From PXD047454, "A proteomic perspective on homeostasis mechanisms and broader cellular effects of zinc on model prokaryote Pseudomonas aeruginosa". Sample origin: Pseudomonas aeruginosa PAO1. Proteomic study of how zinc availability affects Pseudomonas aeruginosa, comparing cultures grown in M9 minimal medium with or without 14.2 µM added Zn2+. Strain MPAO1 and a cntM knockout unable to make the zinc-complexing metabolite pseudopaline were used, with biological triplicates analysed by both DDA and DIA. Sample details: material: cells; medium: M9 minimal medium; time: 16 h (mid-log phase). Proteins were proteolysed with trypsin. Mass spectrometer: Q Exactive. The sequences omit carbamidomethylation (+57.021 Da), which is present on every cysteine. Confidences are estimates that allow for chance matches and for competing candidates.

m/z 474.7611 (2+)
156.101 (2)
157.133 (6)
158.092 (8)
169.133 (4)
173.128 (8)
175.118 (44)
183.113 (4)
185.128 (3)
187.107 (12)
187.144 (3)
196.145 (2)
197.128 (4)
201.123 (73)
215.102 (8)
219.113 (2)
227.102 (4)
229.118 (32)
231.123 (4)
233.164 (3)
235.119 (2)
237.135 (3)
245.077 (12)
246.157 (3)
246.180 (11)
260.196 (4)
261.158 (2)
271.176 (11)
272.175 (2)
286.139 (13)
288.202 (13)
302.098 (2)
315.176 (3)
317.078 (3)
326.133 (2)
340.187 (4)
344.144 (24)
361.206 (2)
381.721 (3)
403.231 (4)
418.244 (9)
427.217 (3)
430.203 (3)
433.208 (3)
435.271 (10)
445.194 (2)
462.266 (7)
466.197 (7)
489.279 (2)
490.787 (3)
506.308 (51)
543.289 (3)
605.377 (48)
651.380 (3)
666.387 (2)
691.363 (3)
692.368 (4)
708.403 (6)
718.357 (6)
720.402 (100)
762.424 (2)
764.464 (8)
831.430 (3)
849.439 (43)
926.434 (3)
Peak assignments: 175.118 -> y1; 288.202 -> y2; 435.271 -> y3; 506.308 -> y4; 605.377 -> y5; 720.402 -> y6; 849.439 -> y7; 229.118 -> b2; 344.144 -> b3; 158.092 -> y1-NH3; 271.176 -> y2-NH3; 418.244 -> y3-NH3; 489.279 -> y4-NH3; 831.430 -> y7-H2O; 326.133 -> b3-H2O; 201.123 -> a2; 187.107 -> internal DV-CO; 215.102 -> internal DV; 219.113 -> internal AF; 233.164 -> internal FL-CO; 245.077 -> internal ED; 261.158 -> internal FL; 286.139 -> internal DVA; 433.208 -> internal DVAF
Sequences that fit:
1) VEDVAFLR (0.99)
Modifications: none
Calculated mass: 947.5076 Da
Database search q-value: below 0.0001
Stretches of unproven order: none